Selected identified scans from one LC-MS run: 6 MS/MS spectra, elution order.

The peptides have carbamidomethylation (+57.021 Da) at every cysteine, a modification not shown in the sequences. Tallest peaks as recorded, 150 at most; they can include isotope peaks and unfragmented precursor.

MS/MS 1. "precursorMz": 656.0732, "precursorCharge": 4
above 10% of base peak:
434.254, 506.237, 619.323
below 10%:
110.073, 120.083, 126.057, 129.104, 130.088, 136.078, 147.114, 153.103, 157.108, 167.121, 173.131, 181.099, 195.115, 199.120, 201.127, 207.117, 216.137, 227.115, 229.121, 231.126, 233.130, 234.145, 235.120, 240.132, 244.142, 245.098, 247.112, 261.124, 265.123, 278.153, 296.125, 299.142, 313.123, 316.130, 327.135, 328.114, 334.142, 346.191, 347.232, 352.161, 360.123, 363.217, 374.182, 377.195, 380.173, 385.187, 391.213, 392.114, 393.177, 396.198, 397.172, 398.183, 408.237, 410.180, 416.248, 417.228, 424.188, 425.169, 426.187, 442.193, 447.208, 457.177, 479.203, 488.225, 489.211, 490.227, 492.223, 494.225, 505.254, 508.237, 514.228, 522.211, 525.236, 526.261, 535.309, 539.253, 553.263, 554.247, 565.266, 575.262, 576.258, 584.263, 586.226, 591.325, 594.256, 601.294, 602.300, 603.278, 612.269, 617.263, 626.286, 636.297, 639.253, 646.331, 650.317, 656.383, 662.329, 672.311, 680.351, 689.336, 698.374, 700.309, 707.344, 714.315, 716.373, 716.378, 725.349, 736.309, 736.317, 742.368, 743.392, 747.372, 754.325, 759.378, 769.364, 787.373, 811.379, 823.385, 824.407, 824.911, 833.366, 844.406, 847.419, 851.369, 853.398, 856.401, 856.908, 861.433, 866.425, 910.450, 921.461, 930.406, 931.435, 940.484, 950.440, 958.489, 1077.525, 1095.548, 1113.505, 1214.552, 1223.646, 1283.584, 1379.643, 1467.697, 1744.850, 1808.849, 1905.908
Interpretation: RSFDIPPPPM[+15.9949]DEKHPYYTSISK 99%
Mods: oxidation on M10 | Protein: Phosphoglycerate mutase (PGAM2, G1U7S4)
Fragment annotation: {"110.073": "H immonium", "120.083": "F immonium", "130.088": "y1-NH3", "136.078": "Y immonium", "147.114": "y1", "195.115": "internal-PP", "216.137": "y2-H2O", "227.115": "b2-NH3", "229.121": "internal-DI", "233.130": "internal-PY-CO", "234.145": "y2", "235.120": "internal-HP", "244.142": "b2", "261.124": "internal-PY", "299.142": "internal-YY-CO", "327.135": "internal-YY", "347.232": "y3", "360.123": "internal-PM[+15.9949]D", "363.217": "a3", "374.182": "b3-NH3", "391.213": "b3", "392.114": "internal-M[+15.9949]DE", "398.183": "internal-HPY", "416.248": "y4-H2O", "417.228": "y4-NH3", "424.188": "internal-PYY", "434.254": "y4", "457.177": "internal-PPM[+15.9949]D", "488.225": "b4-H2O", "489.211": "b4-NH3", "506.237": "b4", "525.236": "internal-PYYT", "535.309": "y5", "591.325": "a5", "612.269": "internal-PYYTS", "617.263": "internal-PM[+15.9949]DEK", "619.323": "b5", "626.286": "b11-H2O 2+", "680.351": "y6-H2O", "698.374": "y6", "714.315": "internal-PPM[+15.9949]DEK", "716.373": "b6", "725.349": "y12-H2O 2+", "754.325": "internal-PM[+15.9949]DEKH", "823.385": "b14-H2O 2+", "824.407": "y14-CH4SO 2+", "824.911": "y14-CH4SO 2+ 13C", "844.406": "y7-NH3", "856.401": "y14 2+", "856.908": "y14 2+ 13C", "861.433": "y7", "940.484": "y8-H2O", "958.489": "y8", "1077.525": "y9-H2O", "1095.548": "y9", "1223.646": "y10", "1467.697": "y12", "1744.850": "y15-CH4SO", "1808.849": "y15", "1905.908": "y16"}

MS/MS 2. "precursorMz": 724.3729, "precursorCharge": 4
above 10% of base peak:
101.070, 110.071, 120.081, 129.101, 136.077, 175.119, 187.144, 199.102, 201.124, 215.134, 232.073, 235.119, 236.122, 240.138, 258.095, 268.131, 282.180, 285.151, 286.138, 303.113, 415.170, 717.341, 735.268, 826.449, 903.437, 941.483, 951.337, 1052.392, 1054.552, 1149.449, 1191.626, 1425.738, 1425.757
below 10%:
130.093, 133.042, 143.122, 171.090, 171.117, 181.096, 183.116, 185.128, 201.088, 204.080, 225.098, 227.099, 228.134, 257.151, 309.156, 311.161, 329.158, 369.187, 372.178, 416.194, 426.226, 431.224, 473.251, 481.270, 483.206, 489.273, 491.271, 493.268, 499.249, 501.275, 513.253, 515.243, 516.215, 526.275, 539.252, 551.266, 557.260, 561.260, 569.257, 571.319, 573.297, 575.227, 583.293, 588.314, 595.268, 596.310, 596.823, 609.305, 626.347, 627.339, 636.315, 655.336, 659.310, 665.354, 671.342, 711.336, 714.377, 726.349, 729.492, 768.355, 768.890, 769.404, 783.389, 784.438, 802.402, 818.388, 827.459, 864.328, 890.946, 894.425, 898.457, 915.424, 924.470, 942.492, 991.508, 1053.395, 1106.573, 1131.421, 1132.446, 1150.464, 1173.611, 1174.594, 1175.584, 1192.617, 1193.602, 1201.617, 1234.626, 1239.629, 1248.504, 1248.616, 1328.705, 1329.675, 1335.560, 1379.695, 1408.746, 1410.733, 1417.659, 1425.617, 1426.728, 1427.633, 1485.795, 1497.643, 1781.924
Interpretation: TLQGVCAALAEAGVQPHHLDLSHNSLR 90%
Mods: only the fixed ones | Protein: Monocyte differentiation antigen CD14 (CD14, Q28680)
Fragment annotation: {"101.070": "Q immonium", "110.071": "H immonium", "133.042": "C(cam) immonium", "175.119": "y1", "187.144": "a2", "228.134": "internal-AGV", "303.113": "internal-CAA", "372.178": "internal-PHH", "416.194": "internal-CAAL", "481.270": "b5-H2O", "489.273": "y4", "596.310": "y10 2+", "609.305": "y5-NH3", "626.347": "y5", "659.310": "b6", "768.890": "y13-NH3 2+", "783.389": "b8-H2O", "826.449": "y7", "827.459": "y7 13C", "890.946": "y16 2+", "924.470": "y8-NH3", "941.483": "y8", "942.492": "y8 13C", "1054.552": "y9", "1173.611": "y10-H2O", "1174.594": "y10-NH3", "1191.626": "y10", "1239.629": "y23-NH3 2+", "1328.705": "y11", "1425.738": "y12"}

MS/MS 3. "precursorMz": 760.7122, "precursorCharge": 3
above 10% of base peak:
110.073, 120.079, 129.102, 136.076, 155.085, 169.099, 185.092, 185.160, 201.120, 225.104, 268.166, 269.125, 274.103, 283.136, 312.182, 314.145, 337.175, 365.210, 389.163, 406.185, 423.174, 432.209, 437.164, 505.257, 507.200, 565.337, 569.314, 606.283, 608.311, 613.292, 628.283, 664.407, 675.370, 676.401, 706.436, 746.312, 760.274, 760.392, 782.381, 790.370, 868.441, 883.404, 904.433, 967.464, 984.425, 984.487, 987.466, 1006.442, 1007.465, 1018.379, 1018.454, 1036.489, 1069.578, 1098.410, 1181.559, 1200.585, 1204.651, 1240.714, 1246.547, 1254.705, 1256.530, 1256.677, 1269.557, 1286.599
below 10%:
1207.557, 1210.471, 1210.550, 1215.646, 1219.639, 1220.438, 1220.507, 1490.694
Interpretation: SPPAVLVICGPGNNGGDGLVCAR 90%
Mods: only the fixed ones
Fragment annotation: {"185.092": "b2", "268.166": "internal-PAV", "269.125": "internal-PGN", "389.163": "y3-NH3", "406.185": "y3", "505.257": "y4", "565.337": "b6", "664.407": "b7", "675.370": "y6", "904.433": "y9", "1269.557": "y13-NH3", "1286.599": "y13"}

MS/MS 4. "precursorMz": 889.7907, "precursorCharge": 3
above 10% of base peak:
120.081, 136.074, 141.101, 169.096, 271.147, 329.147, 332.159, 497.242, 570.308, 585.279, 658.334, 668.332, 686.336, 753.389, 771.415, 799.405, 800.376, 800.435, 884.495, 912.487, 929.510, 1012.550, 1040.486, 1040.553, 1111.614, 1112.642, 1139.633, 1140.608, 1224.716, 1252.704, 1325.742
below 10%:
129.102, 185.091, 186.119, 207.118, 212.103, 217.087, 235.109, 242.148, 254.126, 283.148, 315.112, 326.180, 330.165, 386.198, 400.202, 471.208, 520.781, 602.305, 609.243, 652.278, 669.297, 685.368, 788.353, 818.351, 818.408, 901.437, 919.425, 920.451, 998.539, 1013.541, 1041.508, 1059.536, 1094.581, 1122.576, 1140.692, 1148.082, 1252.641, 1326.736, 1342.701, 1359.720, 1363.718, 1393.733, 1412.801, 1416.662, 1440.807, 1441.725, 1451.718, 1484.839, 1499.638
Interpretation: NRPSSGSLIQVITSDGKSELTPAYF 90%
Mods: none
Fragment annotation: {"120.081": "F immonium", "136.074": "Y immonium", "141.101": "internal-PA-CO", "169.096": "internal-PA", "185.091": "internal-PS", "235.109": "internal-AY", "242.148": "internal-IQ", "254.126": "b2-NH3", "271.147": "b2", "329.147": "y2", "330.165": "internal-SEL", "332.159": "internal-PAY", "400.202": "b8 2+", "497.242": "y4", "520.781": "b10 2+", "570.308": "b11 2+", "669.297": "b7-NH3", "686.336": "b7", "771.415": "a8", "799.405": "b8", "884.495": "a9", "912.487": "b9", "1012.550": "a10", "1040.553": "b10", "1122.576": "b11-NH3", "1139.633": "b11", "1252.704": "b12", "1440.807": "b14"}

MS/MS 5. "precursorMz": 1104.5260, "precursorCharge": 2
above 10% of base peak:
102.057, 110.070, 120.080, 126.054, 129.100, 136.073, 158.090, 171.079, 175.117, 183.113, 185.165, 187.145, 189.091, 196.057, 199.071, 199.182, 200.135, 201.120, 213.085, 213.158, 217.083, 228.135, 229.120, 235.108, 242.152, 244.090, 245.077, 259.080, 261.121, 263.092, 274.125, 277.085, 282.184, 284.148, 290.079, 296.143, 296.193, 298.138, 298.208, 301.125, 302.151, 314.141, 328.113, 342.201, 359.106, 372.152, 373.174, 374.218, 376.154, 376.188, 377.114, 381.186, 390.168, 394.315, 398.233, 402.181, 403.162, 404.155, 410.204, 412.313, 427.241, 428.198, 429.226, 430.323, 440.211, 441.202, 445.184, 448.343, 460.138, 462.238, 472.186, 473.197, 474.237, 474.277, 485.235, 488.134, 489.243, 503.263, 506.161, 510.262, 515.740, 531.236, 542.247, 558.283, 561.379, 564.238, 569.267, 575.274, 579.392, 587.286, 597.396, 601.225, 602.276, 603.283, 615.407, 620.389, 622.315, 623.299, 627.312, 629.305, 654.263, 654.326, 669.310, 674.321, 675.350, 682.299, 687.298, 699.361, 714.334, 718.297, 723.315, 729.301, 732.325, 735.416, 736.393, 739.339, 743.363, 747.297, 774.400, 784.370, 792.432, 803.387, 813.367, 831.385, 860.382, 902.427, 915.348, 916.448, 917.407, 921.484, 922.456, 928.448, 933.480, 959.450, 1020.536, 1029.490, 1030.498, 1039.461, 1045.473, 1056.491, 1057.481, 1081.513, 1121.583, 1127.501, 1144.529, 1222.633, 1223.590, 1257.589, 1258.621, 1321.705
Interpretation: LVESECLQANLVEM[+15.9949]LLSED 99%
Mods: oxidation on M14 | Protein: Thioredoxin domain-containing protein 17 (TXNDC17, G1TBW1)
Fragment annotation: {"102.057": "E immonium", "185.165": "a2", "213.158": "b2", "245.077": "y2-H2O", "263.092": "y2", "342.201": "b3", "429.226": "b4", "558.283": "b5", "718.297": "b6", "723.315": "y6", "813.367": "b7-H2O", "831.385": "b7", "959.450": "b8", "1030.498": "b9", "1127.501": "b10-NH3", "1144.529": "b10", "1257.589": "b11"}

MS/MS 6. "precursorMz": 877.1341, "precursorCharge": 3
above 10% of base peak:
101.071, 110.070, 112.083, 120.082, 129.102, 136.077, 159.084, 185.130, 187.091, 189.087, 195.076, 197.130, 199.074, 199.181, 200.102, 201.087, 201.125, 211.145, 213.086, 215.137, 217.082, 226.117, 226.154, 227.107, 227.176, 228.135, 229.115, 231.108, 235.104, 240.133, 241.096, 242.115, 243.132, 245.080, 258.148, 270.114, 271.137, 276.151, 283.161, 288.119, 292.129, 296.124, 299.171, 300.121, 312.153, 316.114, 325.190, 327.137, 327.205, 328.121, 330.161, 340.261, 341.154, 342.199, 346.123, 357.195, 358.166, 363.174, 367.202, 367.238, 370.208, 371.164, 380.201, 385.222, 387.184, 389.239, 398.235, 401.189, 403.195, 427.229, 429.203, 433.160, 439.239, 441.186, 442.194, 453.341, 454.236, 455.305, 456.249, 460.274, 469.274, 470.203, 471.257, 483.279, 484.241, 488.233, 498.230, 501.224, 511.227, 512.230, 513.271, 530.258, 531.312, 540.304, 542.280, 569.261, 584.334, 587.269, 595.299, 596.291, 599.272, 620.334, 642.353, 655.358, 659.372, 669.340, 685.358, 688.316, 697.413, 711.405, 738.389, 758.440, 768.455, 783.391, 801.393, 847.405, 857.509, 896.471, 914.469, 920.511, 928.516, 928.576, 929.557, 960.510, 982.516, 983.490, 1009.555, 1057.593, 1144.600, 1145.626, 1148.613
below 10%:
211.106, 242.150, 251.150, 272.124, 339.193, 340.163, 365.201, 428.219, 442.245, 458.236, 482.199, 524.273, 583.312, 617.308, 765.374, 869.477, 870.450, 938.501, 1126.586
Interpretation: ILILDEATSALDTESEAVVQAALEK 99%
Mods: none | Protein: ATP-binding cassette sub-family B member 5 (ABCB5, G1T050)
Fragment annotation: {"101.071": "Q immonium", "129.102": "y1-H2O", "199.181": "a2", "227.176": "b2", "258.148": "y2-H2O", "276.151": "y2", "288.119": "internal-SEA", "299.171": "internal-VQA", "316.114": "internal-DEA", "327.205": "internal-VVQ", "340.261": "b3", "346.123": "internal-DTE", "370.208": "internal-VQAA", "389.239": "y3", "453.341": "b4", "460.274": "y4", "531.312": "y5", "642.353": "y6-NH3", "659.372": "y6", "697.413": "b6", "758.440": "y7", "768.455": "b7", "857.509": "y8", "938.501": "b9-H2O", "1009.555": "b10-H2O", "1057.593": "y10", "1144.600": "y11"}

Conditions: The biological material was derived from Oryctolagus cuniculus. Pooled seminal plasma was resolved by 1D SDS-PAGE into 5 slices, in-gel trypsin digested, and analysed by nano-LC (C18, 30 min gradient) on a TripleTOF 5600 in data-dependent acquisition for a spectral library. Experimental condition: strain: paternal line R; material: seminal plasma; extract: 1D SDS-PAGE gel slices, in-gel trypsin digest. Digest: trypsin. Data were collected on TripleTOF 5600.